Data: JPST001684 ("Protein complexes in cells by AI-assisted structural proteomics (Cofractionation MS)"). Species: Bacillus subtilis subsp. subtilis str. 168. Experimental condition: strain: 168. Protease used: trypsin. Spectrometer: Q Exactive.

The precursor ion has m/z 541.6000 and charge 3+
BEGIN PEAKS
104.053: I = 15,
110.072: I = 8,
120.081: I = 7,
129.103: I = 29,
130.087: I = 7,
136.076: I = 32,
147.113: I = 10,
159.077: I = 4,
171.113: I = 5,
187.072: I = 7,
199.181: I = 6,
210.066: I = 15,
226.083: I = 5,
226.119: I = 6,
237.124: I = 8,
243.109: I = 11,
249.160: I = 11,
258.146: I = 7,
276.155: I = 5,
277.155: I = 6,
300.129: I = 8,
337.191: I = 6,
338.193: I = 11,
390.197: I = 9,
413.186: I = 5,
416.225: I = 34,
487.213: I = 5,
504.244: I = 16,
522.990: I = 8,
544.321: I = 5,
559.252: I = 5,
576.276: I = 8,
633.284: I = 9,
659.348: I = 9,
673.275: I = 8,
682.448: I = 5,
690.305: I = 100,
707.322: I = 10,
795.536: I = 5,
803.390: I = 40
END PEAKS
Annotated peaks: 104.053 immonium M | 129.103 y1-H2O | 130.087 y1-NH3 | 136.076 immonium Y | 147.113 y1 | 159.077 internal GE-CO | 171.113 internal LG | 187.072 internal GE | 243.109 internal NQ | 249.160 a2 | 258.146 y2-H2O | 276.155 y2 | 277.155 b2 | 300.129 internal NQG | 390.197 y3 | 487.213 y4-NH3 | 504.244 y4 | 559.252 b5-NH3 | 576.276 b5 | 633.284 y5 | 673.275 y6-NH3 | 690.305 y6 | 707.322 b6 | 803.390 y7
First choice: LYNQGMILGENNEK
Probability: 0.99
Competing matches: none
Modifications: none | Intensity explained: 72% | Bonds covered: 10 of 13 | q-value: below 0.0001 | From protein: Leucine--tRNA ligase (leuS, P36430)